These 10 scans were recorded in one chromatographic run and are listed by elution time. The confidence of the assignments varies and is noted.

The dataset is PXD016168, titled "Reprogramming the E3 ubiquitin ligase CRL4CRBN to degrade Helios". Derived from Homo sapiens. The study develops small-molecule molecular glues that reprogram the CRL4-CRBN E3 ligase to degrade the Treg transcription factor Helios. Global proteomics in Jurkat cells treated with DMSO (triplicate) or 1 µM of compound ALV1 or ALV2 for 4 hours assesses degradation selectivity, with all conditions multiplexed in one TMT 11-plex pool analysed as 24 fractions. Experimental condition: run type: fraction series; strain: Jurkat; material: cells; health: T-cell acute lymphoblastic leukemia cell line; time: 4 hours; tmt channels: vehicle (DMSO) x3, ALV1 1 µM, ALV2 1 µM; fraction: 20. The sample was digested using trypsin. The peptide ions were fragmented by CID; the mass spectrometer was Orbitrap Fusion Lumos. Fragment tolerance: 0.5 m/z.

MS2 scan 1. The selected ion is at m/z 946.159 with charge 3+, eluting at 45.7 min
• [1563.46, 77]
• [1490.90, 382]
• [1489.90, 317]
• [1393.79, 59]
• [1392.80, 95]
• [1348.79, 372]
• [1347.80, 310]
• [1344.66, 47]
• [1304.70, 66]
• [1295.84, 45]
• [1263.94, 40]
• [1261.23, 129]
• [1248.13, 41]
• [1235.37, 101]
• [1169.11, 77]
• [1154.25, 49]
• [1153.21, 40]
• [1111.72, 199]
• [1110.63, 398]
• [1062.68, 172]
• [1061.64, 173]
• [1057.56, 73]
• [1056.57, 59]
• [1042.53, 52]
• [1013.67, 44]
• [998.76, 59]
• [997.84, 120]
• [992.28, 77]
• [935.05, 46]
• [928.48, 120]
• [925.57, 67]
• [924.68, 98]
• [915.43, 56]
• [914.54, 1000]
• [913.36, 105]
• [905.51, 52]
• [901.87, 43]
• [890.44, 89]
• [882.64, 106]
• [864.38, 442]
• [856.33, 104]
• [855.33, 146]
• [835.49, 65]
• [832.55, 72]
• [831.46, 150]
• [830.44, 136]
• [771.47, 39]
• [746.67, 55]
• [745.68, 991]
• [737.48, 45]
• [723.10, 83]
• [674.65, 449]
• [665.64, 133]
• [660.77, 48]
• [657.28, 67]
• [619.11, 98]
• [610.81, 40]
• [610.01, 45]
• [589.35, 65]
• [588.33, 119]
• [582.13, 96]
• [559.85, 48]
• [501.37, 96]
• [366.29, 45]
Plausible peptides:
1. [TMT6plex]-SPSPPTQHTGQPPGQPSAPSQLSAPR | 90%
Protein match: Rho GTPase-activating protein 17 (ARHGAP17, Q68EM7)
Fragment ions: 1013.67 y10, 1110.63 y11, 1295.84 y13, 1392.80 y14, 1489.90 y15, 745.68 y15(2+), 501.37 b3, 924.68 b7, 1061.64 b8, 582.13 b9(2+), 1347.80 b11, 674.65 b11(2+), 723.10 b12(2+), 771.47 b13(2+), 864.38 b15(2+), 925.57 b7 iso1, 1111.72 y11 iso1, 1393.79 y14 iso1

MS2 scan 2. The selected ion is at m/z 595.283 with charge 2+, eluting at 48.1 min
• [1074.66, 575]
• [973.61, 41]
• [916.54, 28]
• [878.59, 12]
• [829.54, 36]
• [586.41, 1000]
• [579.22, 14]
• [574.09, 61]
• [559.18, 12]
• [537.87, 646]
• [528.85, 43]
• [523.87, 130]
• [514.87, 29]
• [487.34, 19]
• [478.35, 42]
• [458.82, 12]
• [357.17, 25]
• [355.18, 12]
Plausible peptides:
1. [TMT6plex]-ADYSYSGTP | 99%
Protein match: Protein unc-119 homolog A (UNC119, Q13432)
Fragment ions: 829.54 b5, 916.54 b6, 973.61 b7, 1074.66 b8, 586.41 prec-18(2+)

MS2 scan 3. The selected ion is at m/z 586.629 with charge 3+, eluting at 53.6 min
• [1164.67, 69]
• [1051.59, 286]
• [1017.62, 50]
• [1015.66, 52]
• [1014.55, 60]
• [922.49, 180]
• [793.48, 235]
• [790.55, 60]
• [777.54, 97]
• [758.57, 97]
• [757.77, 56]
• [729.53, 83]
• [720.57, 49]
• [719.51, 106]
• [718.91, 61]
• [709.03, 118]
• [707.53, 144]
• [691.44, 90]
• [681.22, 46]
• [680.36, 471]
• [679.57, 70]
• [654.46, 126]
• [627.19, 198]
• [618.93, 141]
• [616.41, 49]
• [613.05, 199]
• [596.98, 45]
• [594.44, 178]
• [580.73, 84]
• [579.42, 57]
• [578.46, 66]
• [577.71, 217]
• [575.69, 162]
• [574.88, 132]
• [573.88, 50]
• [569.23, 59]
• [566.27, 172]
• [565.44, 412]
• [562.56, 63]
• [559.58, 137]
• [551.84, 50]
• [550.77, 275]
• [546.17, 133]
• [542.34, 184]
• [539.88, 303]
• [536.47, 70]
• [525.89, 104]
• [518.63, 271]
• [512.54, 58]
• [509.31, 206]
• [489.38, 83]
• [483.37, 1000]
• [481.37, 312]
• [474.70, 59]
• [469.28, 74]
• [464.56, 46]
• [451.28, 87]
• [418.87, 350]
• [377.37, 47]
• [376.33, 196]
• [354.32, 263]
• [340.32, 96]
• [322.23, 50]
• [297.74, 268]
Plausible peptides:
1. [TMT6plex]-NHLIEEINDEM[Oxidation]R | 99%
Protein match: Protein mono-ADP-ribosyltransferase PARP14 (PARP14, Q460N5)
Fragment ions: 322.23 y2, 451.28 y3, 566.27 y4, 680.36 y5, 793.48 y6, 922.49 y7, 1051.59 y8, 1164.67 y9, 481.37 b2, 594.44 b3, 297.74 b3(2+), 707.53 b4, 354.32 b4(2+), 418.87 b5(2+), 483.37 b6(2+), 539.88 b7(2+), 596.98 b8(2+), 654.46 b9(2+), 718.91 b10(2+), 573.88 y9-18(2+), 679.57 a4, 580.73 prec-18(3+), 681.22 y5 iso1

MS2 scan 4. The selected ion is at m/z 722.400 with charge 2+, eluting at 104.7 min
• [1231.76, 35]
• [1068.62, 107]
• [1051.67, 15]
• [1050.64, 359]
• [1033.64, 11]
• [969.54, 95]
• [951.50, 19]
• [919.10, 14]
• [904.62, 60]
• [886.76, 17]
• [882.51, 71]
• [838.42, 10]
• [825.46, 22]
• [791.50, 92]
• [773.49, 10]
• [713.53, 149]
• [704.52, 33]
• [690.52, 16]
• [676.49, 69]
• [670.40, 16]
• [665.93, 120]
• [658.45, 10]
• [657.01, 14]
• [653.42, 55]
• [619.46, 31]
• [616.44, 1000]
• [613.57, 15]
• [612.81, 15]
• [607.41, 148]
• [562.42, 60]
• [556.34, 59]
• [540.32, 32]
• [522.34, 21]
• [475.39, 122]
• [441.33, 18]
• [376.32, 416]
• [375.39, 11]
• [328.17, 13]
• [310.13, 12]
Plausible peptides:
1. [Acetyl]-AVPTELDGGSVK[TMT6plex] | 99%
Protein match: RNA 5'-monophosphate methyltransferase (BCDIN3D, Q7Z5W3)
Fragment ions: 376.32 y1, 475.39 y2, 562.42 y3, 619.46 y4, 676.49 y5, 791.50 y6, 904.62 y7, 1231.76 y10, 616.44 y10(2+), 665.93 y11(2+), 540.32 b5, 653.42 b6, 825.46 b8, 882.51 b9, 969.54 b10, 1068.62 b11, 773.49 y6-18, 607.41 y10-18(2+), 522.34 b5-18, 951.50 b10-18, 1050.64 b11-18, 713.53 prec-18(2+), 1051.67 b11-18 iso1

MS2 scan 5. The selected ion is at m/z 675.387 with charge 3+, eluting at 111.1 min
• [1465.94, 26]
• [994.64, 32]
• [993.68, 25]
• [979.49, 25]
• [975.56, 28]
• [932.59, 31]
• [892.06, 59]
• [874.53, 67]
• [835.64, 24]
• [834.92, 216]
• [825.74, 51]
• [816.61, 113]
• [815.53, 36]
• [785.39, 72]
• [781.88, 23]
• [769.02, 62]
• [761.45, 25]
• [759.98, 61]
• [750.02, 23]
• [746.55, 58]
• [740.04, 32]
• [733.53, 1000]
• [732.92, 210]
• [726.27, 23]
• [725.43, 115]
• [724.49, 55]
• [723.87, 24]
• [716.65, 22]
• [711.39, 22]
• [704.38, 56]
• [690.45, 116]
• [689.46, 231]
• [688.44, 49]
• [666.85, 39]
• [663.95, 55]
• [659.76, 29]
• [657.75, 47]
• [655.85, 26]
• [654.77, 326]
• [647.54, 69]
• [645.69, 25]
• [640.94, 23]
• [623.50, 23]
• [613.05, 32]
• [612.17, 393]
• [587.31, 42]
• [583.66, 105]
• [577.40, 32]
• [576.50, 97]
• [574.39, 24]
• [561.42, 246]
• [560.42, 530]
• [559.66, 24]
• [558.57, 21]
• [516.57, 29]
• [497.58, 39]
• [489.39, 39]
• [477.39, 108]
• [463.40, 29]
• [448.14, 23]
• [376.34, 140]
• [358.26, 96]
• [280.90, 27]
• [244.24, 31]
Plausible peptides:
1. [TMT6plex]-HVIDSIVGDGIEPSK[TMT6plex] | 99%
Protein match: Serine protease FAM111A (FAM111A, Q96PZ2)
Fragment ions: 376.34 y1, 463.40 y2, 560.42 y3, 280.90 y3(2+), 689.46 y4, 516.57 y8(2+), 993.68 b7, 497.58 b7(2+), 583.66 b9(2+), 612.17 b10(2+), 732.92 b12(2+), 358.26 y1-18, 690.45 y4 iso1

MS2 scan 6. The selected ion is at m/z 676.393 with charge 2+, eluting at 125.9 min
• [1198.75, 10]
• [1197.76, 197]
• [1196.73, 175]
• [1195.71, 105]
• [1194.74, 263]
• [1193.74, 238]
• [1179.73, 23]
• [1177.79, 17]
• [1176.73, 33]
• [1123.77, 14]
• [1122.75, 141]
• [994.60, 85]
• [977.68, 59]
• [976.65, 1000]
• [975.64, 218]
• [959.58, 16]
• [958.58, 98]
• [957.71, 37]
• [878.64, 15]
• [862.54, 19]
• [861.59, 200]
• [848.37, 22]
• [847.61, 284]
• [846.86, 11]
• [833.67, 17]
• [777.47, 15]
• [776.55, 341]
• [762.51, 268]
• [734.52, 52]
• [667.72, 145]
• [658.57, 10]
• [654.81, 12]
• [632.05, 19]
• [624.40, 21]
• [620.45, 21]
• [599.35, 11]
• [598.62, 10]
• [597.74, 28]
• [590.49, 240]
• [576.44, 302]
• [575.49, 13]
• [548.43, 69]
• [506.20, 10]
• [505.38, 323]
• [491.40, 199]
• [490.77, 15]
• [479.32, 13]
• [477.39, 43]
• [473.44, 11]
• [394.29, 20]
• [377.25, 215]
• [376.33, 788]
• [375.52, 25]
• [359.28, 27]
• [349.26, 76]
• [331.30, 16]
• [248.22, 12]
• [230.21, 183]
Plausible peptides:
1. [TMT6plex]-FQAWVDK[TMT6plex] | 99%
Protein match: Paired amphipathic helix protein Sin3a (SIN3A, Q96ST3)
Fragment ions: 376.33 y1, 491.40 y2, 590.49 y3, 776.55 y4, 847.61 y5, 975.64 y6, 505.38 b2, 576.44 b3, 762.51 b4, 861.59 b5, 976.65 b6, 359.28 y1-17, 957.71 y6-18, 349.26 a1, 477.39 a2, 548.43 a3, 734.52 a4, 958.58 b6-18 or y6-17, 667.72 prec-18(2+), 506.20 b2 iso1, 777.47 y4 iso1, 862.54 b5 iso1, 977.68 b6 iso1

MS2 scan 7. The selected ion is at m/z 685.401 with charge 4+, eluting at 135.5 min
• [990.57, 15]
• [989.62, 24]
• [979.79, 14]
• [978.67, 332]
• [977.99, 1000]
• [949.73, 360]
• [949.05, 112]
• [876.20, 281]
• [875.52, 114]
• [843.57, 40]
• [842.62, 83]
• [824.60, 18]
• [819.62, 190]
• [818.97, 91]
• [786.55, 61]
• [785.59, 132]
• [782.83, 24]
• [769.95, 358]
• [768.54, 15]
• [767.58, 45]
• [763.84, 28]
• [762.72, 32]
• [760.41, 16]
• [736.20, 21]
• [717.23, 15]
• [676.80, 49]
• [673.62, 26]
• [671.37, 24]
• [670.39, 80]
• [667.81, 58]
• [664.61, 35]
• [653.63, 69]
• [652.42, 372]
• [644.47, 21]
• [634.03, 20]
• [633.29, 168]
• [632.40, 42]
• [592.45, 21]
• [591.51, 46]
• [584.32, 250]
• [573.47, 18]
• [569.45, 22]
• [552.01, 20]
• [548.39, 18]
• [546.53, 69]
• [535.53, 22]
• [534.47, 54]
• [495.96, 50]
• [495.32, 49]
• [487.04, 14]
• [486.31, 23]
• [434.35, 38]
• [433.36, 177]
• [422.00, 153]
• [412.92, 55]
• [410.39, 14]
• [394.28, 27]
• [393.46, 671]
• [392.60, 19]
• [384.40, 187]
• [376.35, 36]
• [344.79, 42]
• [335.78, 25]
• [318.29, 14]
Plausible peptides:
1. [TMT6plex]-HIVTGTTRPAPYIIFGPPGTGK[TMT6plex] | 99%
Protein match: Helicase MOV-10 (MOV10, Q9HCE1)
Fragment ions: 376.35 y1, 433.36 y2, 534.47 y3, 591.51 y4, 785.59 y6, 393.46 y6(2+), 842.62 y7, 422.00 y7(2+), 989.62 y8, 762.72 b12(2+), 818.97 b13(2+), 875.52 b14(2+), 584.32 b14(3+), 949.05 b15(2+), 633.29 b15(3+), 977.99 b16(2+), 652.42 b16(3+), 767.58 y6-18, 434.35 y2 iso1, 535.53 y3 iso1, 592.45 y4 iso1, 768.54 y6-18 iso1, 786.55 y6 iso1, 843.57 y7 iso1, 990.57 y8 iso1

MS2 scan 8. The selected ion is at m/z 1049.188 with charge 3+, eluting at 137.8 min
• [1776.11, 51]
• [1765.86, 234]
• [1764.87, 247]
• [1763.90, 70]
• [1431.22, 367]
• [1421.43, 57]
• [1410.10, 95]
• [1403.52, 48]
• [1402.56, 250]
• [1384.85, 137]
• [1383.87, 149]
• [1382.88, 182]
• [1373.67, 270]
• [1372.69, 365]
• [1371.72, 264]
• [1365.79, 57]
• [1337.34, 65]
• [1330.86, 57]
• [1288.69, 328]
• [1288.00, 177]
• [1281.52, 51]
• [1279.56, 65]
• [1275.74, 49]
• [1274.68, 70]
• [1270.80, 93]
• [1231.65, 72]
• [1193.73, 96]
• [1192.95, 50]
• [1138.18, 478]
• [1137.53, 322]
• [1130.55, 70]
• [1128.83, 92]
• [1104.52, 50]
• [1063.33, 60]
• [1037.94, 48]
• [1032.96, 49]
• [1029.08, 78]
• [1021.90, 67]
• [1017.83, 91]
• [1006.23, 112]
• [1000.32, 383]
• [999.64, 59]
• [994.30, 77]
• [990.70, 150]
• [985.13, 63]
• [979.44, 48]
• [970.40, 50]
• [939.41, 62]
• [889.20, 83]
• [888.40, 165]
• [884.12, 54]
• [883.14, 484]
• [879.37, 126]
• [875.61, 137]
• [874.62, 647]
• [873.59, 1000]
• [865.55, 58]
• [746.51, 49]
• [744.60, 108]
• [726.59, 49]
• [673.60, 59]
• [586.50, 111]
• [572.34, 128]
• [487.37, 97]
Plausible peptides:
1. [TMT6plex]-VSAVSAEPPTTLPGTHPGLSETTNPMGHM | 99%
Protein match: Transcription factor 12 (TCF12, Q99081)
Fragment ions: 572.34 y5, 888.40 y8, 1104.52 y10, 1274.68 y12, 1371.72 y13, 1763.90 y17, 1137.53 y22(2+), 487.37 b3, 586.50 b4, 673.60 b5, 744.60 b6, 873.59 b7, 1382.88 b12, 1021.90 b19(2+), 1288.00 b24(2+), 726.59 b6-18, 879.37 b16-18(2+), 1421.43 b27-18(2+), 874.62 b7 iso1, 889.20 y8 iso1, 1275.74 y12 iso1, 1383.87 b12 iso1

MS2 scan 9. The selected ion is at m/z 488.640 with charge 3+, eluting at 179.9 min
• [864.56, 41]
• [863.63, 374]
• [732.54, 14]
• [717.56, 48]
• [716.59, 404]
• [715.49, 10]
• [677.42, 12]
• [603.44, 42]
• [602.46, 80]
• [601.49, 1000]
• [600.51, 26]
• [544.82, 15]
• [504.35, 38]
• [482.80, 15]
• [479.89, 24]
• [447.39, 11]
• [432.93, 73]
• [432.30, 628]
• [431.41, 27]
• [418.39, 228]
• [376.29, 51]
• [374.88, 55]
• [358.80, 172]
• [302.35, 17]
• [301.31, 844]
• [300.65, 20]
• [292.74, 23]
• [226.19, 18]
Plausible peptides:
1. [TMT6plex]-LIM[Oxidation]LFPQK[TMT6plex] | 99%
Protein match: Sacsin (SACS, Q9NZJ4)
Fragment ions: 376.29 y1, 504.35 y2, 601.49 y3, 301.31 y3(2+), 374.88 y4(2+), 431.41 y5(2+), 716.59 b4, 358.80 b4(2+), 863.63 b5, 432.30 b5(2+), 602.46 y3 iso1, 717.56 b4 iso1, 864.56 b5 iso1

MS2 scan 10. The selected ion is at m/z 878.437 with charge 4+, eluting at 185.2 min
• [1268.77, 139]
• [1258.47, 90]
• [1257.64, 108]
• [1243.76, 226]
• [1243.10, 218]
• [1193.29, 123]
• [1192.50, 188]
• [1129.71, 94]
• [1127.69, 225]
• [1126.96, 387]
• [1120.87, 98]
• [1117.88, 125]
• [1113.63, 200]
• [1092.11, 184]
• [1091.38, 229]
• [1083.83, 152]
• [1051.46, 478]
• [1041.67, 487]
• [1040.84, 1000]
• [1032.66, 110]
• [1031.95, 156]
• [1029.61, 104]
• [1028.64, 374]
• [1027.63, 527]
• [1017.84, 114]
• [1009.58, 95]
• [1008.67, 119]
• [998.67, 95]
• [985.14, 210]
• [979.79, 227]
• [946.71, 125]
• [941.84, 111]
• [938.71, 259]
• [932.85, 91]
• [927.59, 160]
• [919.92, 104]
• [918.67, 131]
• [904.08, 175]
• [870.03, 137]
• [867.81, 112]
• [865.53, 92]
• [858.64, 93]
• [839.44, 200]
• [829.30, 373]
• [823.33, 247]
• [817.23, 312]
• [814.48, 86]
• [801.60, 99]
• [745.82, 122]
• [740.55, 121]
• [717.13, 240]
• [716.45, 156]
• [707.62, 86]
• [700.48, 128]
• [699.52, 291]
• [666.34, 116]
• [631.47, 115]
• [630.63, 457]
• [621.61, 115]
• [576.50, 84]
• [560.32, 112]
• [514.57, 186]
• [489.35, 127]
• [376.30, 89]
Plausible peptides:
1. [TMT6plex]-TPIGTPAMNM[Oxidation]ATPTPGHIMSMTPEQLQAWR | 70%
2. [TMT6plex]-TPIGTPAM[Oxidation]NMATPTPGHIMSMTPEQLQAWR | 15%
3. other | 15%
The fragments leave the site open.
Protein match: Splicing factor 3B subunit 1 (SF3B1, O75533)
Fragment ions for the leading candidate: 560.32 y4, 801.60 y6, 1027.63 y8, 941.84 y16(2+), 1040.84 y18(2+), 1091.38 y19(2+), 699.52 b5, 998.67 b8, 1017.84 b18(2+), 1008.67 b18-18(2+), 630.63 y10(2+) or b10(2+), 1126.96 y20(2+) or b20(2+), 700.48 b5 iso1, 1028.64 y8 iso1